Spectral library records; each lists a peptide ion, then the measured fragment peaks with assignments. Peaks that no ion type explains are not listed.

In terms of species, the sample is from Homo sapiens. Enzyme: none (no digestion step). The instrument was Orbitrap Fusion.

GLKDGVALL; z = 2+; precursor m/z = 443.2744
mass 86.096; rel_int 97; ion imm L/I,
mass 132.102; rel_int 41; ion y1,
mass 143.118; rel_int 12; ion a2,
mass 157.133; rel_int 5; ion internal AL-CO,
mass 171.113; rel_int 4; ion b2,
mass 185.129; rel_int 4; ion internal AL,
mass 244.129; rel_int 6; ion internal KD,
mass 245.186; rel_int 16; ion y2,
mass 272.124; rel_int 6; ion internal DGV,
mass 281.198; rel_int 1; ion b3-H2O,
mass 299.208; rel_int 2; ion b3,
mass 316.224; rel_int 2; ion y3,
mass 343.162; rel_int 6; ion internal DGVA,
mass 396.225; rel_int 1; ion b4-H2O,
mass 397.207; rel_int 8; ion b4-NH3,
mass 400.220; rel_int 3; ion internal KDGV,
mass 414.236; rel_int 6; ion b4,
mass 453.246; rel_int 2; ion b5-H2O,
mass 471.257; rel_int 17; ion b5,
mass 542.331; rel_int 4; ion a6,
mass 552.315; rel_int 1; ion b6-H2O,
mass 570.326; rel_int 16; ion b6,
mass 587.341; rel_int 1; ion y6,
mass 613.368; rel_int 7; ion a7,
mass 623.352; rel_int 6; ion b7-H2O,
mass 641.362; rel_int 84; ion b7,
mass 715.436; rel_int 20; ion y7,
mass 726.452; rel_int 20; ion a8,
mass 736.438; rel_int 3; ion b8-H2O,
mass 754.446; rel_int 100; ion b8,
mass 885.540; rel_int 31; ion precursor
Confidence in the match: 99%

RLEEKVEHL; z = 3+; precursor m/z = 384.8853
mass 84.080; rel_int 3; ion imm K-NH3,
mass 86.096; rel_int 3; ion imm L/I,
mass 102.055; rel_int 1; ion imm E,
mass 110.071; rel_int 8; ion imm H,
mass 132.101; rel_int 1; ion y1,
mass 240.134; rel_int 1; ion y4-H2O(2+),
mass 242.197; rel_int 1; ion a2,
mass 253.166; rel_int 1; ion b2-NH3,
mass 269.161; rel_int 3; ion y2,
mass 270.193; rel_int 2; ion b2,
mass 368.704; rel_int 1; ion y6-H2O(2+),
mass 371.240; rel_int 3; ion a3,
mass 379.213; rel_int 1; ion precursor-NH3(3+),
mass 380.194; rel_int 1; ion y3-H2O,
mass 398.204; rel_int 1; ion y3,
mass 399.236; rel_int 6; ion b3,
mass 500.284; rel_int 3; ion a4,
mass 528.279; rel_int 4; ion b4,
mass 656.374; rel_int 3; ion b5,
mass 754.410; rel_int 2; ion y6,
mass 993.543; rel_int 8; ion a8,
mass 1021.544; rel_int 11; ion b8,
mass 1152.638; rel_int 100; ion precursor
Confidence in the match: 99%

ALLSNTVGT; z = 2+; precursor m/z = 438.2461
mass 74.059; rel_int 24; ion imm T,
mass 86.096; rel_int 100; ion imm L/I,
mass 102.054; rel_int 13; ion y1-H2O,
mass 120.065; rel_int 52; ion y1,
mass 157.133; rel_int 81; ion a2,
mass 159.076; rel_int 82; ion y2-H2O,
mass 173.128; rel_int 9; ion internal LS-CO,
mass 177.087; rel_int 52; ion y2,
mass 185.128; rel_int 62; ion b2,
mass 198.087; rel_int 7; ion internal NT-H2O,
mass 201.123; rel_int 12; ion internal LS,
mass 216.098; rel_int 8; ion internal NT,
mass 258.145; rel_int 9; ion y3-H2O,
mass 285.120; rel_int 20; ion internal SNT-H2O,
mass 297.155; rel_int 7; ion internal LSN-H2O,
mass 298.212; rel_int 12; ion b3,
mass 303.130; rel_int 12; ion internal SNT,
mass 314.208; rel_int 6; ion internal LLS,
mass 315.166; rel_int 6; ion internal LSN,
mass 402.198; rel_int 7; ion internal SNTV,
mass 560.268; rel_int 28; ion y6-H2O,
mass 582.324; rel_int 13; ion b6-H2O,
mass 600.336; rel_int 19; ion b6,
mass 673.352; rel_int 80; ion y7-H2O,
mass 681.393; rel_int 18; ion b7-H2O,
mass 682.381; rel_int 20; ion b7-NH3,
mass 691.362; rel_int 12; ion y7,
mass 699.404; rel_int 24; ion b7,
mass 738.414; rel_int 6; ion b8-H2O,
mass 739.402; rel_int 12; ion b8-NH3,
mass 756.425; rel_int 5; ion b8
Confidence in the match: 99%